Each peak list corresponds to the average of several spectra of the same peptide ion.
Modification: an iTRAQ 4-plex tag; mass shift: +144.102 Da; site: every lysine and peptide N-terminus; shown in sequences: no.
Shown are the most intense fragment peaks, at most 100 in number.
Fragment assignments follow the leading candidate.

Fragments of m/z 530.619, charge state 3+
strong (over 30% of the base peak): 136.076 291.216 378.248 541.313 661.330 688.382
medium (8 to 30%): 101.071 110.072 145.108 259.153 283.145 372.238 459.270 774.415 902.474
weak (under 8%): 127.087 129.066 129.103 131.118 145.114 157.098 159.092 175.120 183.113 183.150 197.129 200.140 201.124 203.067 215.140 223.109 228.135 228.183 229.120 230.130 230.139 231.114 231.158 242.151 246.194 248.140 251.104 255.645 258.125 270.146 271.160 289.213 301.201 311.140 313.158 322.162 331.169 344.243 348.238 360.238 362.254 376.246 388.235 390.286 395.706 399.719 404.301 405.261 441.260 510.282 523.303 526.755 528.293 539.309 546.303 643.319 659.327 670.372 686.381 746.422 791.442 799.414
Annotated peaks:
ion	m/z
y1 +K	291.22
y2 +S	378.25
y3 +Y	541.31
y3 2+	271.16
y4 +F	688.38
b1 +N	259.15
b2 +L	372.24
b3 +S	459.27
b4 +S	546.30
b5 +D	661.33
b6 +L	774.42
b7 +Q	902.47
y2-H2O	360.24
y3-H2O	523.30
y4-H2O	670.37
y5-NH3	799.41
y5-H2O 2+	399.72
b3-H2O	441.26
b4-H2O	528.29
b5-H2O	643.32
a1	231.16
a2	344.24
a6	746.42
internal LS-H2O	183.11
internal LS	201.12
internal SD	203.07
internal YS-CO	223.11
internal DL	229.12
internal LQ	242.15
internal YS	251.10
internal FY-CO	283.15
internal FY	311.14
Imm-Q	101.07
Imm-Y	136.08
tag ion	145.11
Assignment: NLSSDLQFYSK
Estimated confidence: secure, 99%
Calculated mass: 1588.8341 Da; Bonds covered: 10 of 10; Taxon: Plasmodium falciparum

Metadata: The origin of the sample is Plasmodium falciparum. Spectra were acquired by HCD fragmentation.